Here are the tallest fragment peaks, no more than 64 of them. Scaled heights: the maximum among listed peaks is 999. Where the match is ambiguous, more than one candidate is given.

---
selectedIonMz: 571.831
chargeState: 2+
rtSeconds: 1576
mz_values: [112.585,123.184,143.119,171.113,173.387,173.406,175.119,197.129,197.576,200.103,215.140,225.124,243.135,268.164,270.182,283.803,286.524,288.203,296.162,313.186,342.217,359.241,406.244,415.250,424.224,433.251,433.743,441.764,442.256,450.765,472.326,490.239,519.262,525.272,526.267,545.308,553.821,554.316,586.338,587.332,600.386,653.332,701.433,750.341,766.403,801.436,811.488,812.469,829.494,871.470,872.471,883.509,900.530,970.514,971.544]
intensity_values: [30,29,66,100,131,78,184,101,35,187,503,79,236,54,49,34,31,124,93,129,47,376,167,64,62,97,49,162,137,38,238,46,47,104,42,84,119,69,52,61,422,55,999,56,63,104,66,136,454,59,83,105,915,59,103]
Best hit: ELAQTQIAIR
Confidence: confident
Mods: none
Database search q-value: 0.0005
From protein: Low-affinity putrescine importer PlaP (FEAC_12670, A0A0D8FUI2)
Location: 518-527
Peak annotations: 175.119: y1; 200.103: internal-AQ; 215.140: a2; 225.124: b2-H2O; 243.135: b2; 288.203: y2; 296.162: b3-H2O; 313.186: internal-LAQ; 342.217: y3-NH3; 359.241: y3; 406.244: y7-H2O++; 415.250: y7++; 424.224: b4-H2O; 441.764: y8-H2O++; 442.256: y8-NH3++; 450.765: y8++; 472.326: y4; 525.272: b5-H2O; 600.386: y5; 653.332: b6-H2O; 701.433: y6; 811.488: y7-H2O; 812.469: y7-NH3; 829.494: y7; 883.509: y8-NH3; 900.530: y8

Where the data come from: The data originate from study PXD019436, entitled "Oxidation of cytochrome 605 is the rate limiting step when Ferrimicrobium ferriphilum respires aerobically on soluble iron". The material is from Ferrimicrobium acidiphilum DSM 19497. Sample details: run type: fraction series; strain: DSM 19497; material: cells; fraction: basic reverse phase fraction 07. The digest was prepared with trypsin. The measurements used Orbitrap Fusion as the mass spectrometer and HCD for fragmentation.